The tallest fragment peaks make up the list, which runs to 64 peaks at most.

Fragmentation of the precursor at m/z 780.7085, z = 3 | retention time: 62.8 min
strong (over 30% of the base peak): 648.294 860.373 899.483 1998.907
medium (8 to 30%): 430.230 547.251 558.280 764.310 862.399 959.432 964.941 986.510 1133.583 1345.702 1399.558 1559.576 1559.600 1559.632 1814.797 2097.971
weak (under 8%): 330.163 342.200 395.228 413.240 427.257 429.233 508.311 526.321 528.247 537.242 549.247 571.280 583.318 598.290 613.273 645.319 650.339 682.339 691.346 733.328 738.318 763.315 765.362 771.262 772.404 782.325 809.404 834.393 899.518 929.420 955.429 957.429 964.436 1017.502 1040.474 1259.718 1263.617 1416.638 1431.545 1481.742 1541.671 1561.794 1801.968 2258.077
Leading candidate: ELVALM(+15.99)SALHDGQVPDPSDSSR
How sure: good
Runners-up: none close
Mods: oxidation on M6
Molecular formula: C97H158N28O37S
Precursor error: -1.1 ppm
Share of listed intensity explained: 45%
Bonds covered: 9 of 21
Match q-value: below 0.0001
Peak assignments: b3 (342.200); b4-H2O (395.228); b4 (413.240); b5-H2O (508.311); b5 (526.321); y6 (648.294); b13-H2O++ (682.339); b13++ (691.346); y7 (763.315); y16++ (834.393); y8 (860.373); y18-H2O++ (955.429); y9 (959.432); y18++ (964.436); y20-H2O++ (1040.474); y17 (1814.797); y19 (1998.907); y20 (2097.971)

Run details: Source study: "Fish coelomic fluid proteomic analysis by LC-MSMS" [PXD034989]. Proteolytic enzyme: trypsin. Acquired on timsTOF Pro.